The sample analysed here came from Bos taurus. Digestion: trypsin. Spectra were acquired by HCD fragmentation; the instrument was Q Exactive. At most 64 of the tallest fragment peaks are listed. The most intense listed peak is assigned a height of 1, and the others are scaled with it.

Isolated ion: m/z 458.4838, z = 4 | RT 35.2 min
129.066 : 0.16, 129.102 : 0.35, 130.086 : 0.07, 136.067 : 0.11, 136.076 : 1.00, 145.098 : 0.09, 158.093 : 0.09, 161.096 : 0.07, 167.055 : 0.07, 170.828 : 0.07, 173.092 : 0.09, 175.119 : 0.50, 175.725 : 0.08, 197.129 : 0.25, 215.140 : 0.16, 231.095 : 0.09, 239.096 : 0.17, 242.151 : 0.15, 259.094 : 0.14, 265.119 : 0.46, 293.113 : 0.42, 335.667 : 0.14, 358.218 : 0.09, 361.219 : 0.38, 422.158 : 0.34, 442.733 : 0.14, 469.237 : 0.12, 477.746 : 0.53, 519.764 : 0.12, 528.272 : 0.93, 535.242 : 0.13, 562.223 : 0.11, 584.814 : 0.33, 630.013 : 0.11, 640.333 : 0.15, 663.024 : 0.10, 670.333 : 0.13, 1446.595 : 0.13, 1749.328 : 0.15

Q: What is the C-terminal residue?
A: R, that is, arginine.

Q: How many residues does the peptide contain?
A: 16 residues long.

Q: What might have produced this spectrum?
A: YEELQITAGRHGDSVR, 0.99

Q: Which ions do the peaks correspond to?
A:
Imm-Y: 136.08
y10++: 528.27
y9++: 477.75
y1: 175.12
a2: 265.12
b2: 293.11
y3: 361.22
b3: 422.16
y11++: 584.81
int IT-H2O: 197.13
int IT: 215.14
int AG: 129.07
int LQ: 242.15
y12-NH3++: 640.33
y6++: 335.67
int EE: 259.09
y6: 670.33
b4: 535.24
y9-NH3++: 469.24
y10-NH3++: 519.76
y1-NH3: 158.09
int TA-CO: 145.10
int TA: 173.09

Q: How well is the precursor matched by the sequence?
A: The error is +2.2 ppm, given a calculated m/z of 458.4828.

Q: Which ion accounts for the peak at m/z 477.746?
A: The peak at m/z 477.746 is y9++: the last 9 residues (AGRHGDSVR), charge 2+.